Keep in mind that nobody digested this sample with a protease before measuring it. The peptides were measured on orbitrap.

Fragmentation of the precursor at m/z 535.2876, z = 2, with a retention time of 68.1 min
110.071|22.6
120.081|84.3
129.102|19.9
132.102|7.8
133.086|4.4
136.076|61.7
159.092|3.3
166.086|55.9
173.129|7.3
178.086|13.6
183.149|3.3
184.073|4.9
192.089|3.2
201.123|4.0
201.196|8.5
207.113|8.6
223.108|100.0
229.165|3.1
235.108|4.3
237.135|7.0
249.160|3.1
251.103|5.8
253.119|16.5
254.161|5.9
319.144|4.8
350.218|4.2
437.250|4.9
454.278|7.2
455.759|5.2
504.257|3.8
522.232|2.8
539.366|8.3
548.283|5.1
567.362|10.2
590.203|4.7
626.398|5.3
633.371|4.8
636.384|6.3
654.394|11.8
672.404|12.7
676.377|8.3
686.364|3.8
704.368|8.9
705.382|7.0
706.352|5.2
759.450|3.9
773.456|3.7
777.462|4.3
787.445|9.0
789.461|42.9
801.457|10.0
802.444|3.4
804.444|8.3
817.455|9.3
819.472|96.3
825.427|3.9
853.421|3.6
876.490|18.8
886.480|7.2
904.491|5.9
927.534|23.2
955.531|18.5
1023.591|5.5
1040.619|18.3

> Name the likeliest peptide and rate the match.
SYPRLSLSF
Certainty: secure

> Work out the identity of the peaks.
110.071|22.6 n/a
120.081|84.3 F immonium
129.102|19.9 n/a
132.102|7.8 n/a
133.086|4.4 n/a
136.076|61.7 Y immonium
159.092|3.3 n/a
166.086|55.9 y1
173.129|7.3 int LS-28
178.086|13.6 n/a
183.149|3.3 n/a
184.073|4.9 n/a
192.089|3.2 n/a
201.123|4.0 int LS
201.196|8.5 n/a
207.113|8.6 n/a
223.108|100.0 a2
229.165|3.1 n/a
235.108|4.3 y2-18
237.135|7.0 n/a
249.160|3.1 n/a
251.103|5.8 b2
253.119|16.5 y2
254.161|5.9 int PR
319.144|4.8 n/a
350.218|4.2 n/a
437.250|4.9 n/a
454.278|7.2 int PRLS
455.759|5.2 n/a
504.257|3.8 b4
522.232|2.8 n/a
539.366|8.3 n/a
548.283|5.1 n/a
567.362|10.2 int PRLSL
590.203|4.7 n/a
626.398|5.3 n/a
633.371|4.8 n/a
636.384|6.3 n/a
654.394|11.8 int PRLSLS
672.404|12.7 n/a
676.377|8.3 a6
686.364|3.8 b6-18
704.368|8.9 b6
705.382|7.0 n/a
706.352|5.2 n/a
759.450|3.9 n/a
773.456|3.7 n/a
777.462|4.3 n/a
787.445|9.0 n/a
789.461|42.9 a7
801.457|10.0 y7-18
802.444|3.4 y7-17
804.444|8.3 n/a
817.455|9.3 b7
819.472|96.3 y7
825.427|3.9 n/a
853.421|3.6 n/a
876.490|18.8 a8
886.480|7.2 b8-18
904.491|5.9 b8
927.534|23.2 n/a
955.531|18.5 n/a
1023.591|5.5 n/a
1040.619|18.3 n/a

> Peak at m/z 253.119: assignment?
The m/z 253.119 peak is y2, meaning the last 2 residues (SF), charge 1+.

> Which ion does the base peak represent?
Ion: a2. m/z: 223.108. Corresponds to the first 2 residues (SY), charge 1+, minus CO.

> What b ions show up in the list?
b2, b4, b6, b7 and b8.

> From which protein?
Gamma-aminobutyric acid receptor subunit beta-2 (GABRB2, P47870), residues 228 to 236.